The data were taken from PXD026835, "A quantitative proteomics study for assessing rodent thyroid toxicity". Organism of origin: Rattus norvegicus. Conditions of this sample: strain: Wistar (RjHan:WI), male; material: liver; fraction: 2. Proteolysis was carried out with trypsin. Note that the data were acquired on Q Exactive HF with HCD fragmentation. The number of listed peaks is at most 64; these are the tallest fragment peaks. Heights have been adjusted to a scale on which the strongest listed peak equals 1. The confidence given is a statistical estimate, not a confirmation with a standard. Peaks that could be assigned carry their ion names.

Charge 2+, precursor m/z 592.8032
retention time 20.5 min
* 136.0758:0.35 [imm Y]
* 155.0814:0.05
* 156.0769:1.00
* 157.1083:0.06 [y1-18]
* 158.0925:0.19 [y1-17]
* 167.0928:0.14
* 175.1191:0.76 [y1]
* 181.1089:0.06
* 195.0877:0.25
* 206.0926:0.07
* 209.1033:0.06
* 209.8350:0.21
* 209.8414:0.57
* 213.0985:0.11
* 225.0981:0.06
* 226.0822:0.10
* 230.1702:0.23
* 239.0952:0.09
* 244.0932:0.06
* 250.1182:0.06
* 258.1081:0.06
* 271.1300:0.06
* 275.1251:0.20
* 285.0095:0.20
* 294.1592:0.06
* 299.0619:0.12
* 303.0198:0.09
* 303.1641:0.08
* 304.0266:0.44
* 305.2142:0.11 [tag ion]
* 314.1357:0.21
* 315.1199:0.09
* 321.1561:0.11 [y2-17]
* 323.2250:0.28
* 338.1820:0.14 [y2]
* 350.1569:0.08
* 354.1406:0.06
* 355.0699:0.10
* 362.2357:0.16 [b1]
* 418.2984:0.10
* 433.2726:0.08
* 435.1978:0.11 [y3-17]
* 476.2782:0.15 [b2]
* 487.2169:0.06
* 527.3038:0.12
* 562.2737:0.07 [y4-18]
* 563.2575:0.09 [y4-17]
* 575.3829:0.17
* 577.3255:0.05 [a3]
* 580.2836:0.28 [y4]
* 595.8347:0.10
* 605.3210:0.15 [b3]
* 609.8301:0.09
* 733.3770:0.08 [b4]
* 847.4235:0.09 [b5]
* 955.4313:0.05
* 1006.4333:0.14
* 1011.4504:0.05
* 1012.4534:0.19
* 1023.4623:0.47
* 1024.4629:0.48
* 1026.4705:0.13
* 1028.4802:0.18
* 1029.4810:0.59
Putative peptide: [TMTpro]-GNEQNYR
P(correct): 99%
Could also be: none close
PTMs: a TMTpro tag on the N-terminus
Formula: C43[13C]7H78N14[15N]2O17
Error: +1.0 ppm
Share of listed intensity explained: 26%
Backbone bonds with an ion: 6 of 6
Precursor neutral mass: 1183.592 Da
Stretches of unproven order: none